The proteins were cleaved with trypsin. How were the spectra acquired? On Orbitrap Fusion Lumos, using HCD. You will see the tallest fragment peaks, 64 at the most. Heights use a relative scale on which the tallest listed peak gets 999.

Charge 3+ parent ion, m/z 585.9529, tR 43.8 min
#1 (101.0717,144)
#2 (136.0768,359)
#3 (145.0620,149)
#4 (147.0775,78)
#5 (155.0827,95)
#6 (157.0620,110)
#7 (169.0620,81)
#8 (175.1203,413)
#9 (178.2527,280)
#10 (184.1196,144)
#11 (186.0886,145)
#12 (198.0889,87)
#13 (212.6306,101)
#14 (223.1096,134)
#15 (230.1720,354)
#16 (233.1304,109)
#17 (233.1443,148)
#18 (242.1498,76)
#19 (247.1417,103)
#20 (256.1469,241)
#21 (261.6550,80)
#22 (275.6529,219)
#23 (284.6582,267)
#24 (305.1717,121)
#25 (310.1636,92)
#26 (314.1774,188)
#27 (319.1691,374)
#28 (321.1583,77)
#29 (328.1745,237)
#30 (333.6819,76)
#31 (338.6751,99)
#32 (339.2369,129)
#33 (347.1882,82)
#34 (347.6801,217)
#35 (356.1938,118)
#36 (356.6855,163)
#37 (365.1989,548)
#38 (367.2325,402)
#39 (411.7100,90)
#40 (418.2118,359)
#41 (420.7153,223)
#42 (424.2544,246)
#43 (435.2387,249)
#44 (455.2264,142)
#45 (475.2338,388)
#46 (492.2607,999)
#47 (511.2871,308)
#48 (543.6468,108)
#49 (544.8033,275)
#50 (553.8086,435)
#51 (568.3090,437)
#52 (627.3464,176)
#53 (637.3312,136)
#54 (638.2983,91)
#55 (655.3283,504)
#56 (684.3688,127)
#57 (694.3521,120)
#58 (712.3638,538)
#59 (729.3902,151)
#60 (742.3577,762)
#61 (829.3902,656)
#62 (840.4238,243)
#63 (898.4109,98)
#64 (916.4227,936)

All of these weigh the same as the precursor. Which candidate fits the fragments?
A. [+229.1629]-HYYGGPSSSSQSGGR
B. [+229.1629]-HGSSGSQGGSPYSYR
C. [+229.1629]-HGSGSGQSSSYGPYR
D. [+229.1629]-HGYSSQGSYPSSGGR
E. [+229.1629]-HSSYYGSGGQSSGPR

Pick C, [+229.1629]-HGSGSGQSSSYGPYR. Tally of matched b and y ions: 4 for A, 11 for B, 19 for C, 5 for D and 3 for E.

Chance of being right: 0.99
Interpreted peaks:
* 492.2607 = y4
* 916.4227 = y8
* 742.3577 = y6
* 829.3902 = y7
* 712.3638 = b6
* 655.3283 = y5
* 568.3090 = b4
* 175.1203 = y1
* 367.2325 = b1
* 475.2338 = y4-NH3
* 319.1691 = b5-H2O 2+
* 418.2118 = y3-NH3
* 136.0768 = immonium Y
* 230.1720 = intact tag
* 511.2871 = b3
* 284.6582 = b4 2+
* 435.2387 = y3
* 424.2544 = b2
* 840.4238 = b7
* 256.1469 = b3 2+
* 328.1745 = b5 2+
* 420.7153 = b7 2+
* 275.6529 = b4-H2O 2+
* 347.6801 = b6-H2O 2+
* 356.6855 = b6 2+
* 145.0620 = GS internal
* 186.0886 = GQ internal
* 184.1196 = b1 2+
* 101.0717 = immonium Q
* 455.2264 = b8-H2O 2+
* 637.3312 = b5-H2O
* 339.2369 = a1
* 684.3688 = a6
* 694.3521 = b6-H2O
* 247.1417 = b3-H2O 2+
* 212.6306 = b2 2+
* 898.4109 = y8-H2O
* 155.0827 = GP internal
* 638.2983 = y5-NH3
* 411.7100 = b7-H2O 2+
* 321.1583 = y2-NH3